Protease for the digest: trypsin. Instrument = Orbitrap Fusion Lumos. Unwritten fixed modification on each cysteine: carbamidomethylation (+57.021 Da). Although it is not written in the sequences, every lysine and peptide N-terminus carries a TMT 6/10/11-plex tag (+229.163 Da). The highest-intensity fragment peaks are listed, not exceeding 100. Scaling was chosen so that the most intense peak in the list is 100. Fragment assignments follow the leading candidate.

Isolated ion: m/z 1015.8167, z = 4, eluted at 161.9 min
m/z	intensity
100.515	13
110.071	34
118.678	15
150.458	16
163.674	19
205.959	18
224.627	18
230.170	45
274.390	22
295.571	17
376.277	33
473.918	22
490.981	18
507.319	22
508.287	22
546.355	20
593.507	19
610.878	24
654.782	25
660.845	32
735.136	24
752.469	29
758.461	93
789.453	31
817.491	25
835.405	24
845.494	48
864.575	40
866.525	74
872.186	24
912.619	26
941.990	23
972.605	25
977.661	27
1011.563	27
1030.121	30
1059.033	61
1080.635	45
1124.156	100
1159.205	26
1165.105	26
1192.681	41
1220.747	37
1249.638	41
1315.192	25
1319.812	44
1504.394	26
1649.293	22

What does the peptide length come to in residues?
Length: 32 residues.

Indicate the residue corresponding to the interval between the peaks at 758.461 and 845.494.
The distance between the peaks is 87.033, which fits the residue mass of serine (S), 87.032.

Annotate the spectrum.
y1 +K (376.277), y2 +M (507.319), y3 +K (864.575), y4 +L (977.661), y5^2+ +N (546.355), y6 +E (1220.747), y6^2+ (610.878), y7 +V (1319.812), y9^2+ +AI (752.469), y11^2+ +VE (866.525), y13^2+ +LV (972.605), y14^2+ +D (1030.121), y15^2+ +T (1080.635), y16^2+ +S (1124.156), y17^2+ +H (1192.681), b5 (758.461), b6 +S (845.494), b10 (1249.638), b19^2+ (1059.033), b21^2+ +LV (1165.105), b17-18^2+ (941.990), precursor-17^4+ (1011.563), H immonium (110.071), tag ion (230.170)

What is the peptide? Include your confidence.
1) TLNSISTSTDAASVVHSTDLVVEAIVENLKMK [99%]

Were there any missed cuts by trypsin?
1, C-terminal to K30.

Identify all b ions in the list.
b5, b6, b10, b19 and b21.